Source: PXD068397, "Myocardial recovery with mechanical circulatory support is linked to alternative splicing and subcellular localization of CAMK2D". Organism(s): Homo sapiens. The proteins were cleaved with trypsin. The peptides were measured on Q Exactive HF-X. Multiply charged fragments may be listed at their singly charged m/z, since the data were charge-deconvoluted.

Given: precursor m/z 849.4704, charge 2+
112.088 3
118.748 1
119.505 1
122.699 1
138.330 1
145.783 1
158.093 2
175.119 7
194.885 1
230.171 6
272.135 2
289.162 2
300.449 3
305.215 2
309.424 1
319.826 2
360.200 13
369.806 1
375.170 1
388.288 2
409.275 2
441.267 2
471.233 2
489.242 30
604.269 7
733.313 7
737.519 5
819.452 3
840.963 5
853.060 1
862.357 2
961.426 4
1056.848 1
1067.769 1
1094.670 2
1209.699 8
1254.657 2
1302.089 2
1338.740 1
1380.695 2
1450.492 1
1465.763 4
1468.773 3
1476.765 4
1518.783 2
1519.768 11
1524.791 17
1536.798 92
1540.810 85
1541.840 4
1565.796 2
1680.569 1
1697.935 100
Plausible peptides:
1) [TMTpro]-K[TMTpro]VEEDEAGGR - confident
Mods: a TMTpro tag on the N-terminus and a TMTpro tag on K1
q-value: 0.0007
Protein: Ubiquitin recognition factor in ER-associated degradation protein 1 (UFD1, Q92890)
Residues: 280-289
Taxon: Homo sapiens
Measured neutral mass: 1696.926 Da
Order taken from the database: none
Ion assignments:
112.088	imm. R-NH3
158.093	y1-NH3
175.119	y1
272.135	y3-NH3
289.162	y3
305.215	intact tag
360.200	y4
471.233	y5-H2O
489.242	y5
604.269	y6
733.313	y7
737.519	b1
840.963	p-NH3++
862.357	y8
961.426	y9
1094.670	b4
1209.699	b5
1338.740	b6
1697.935	p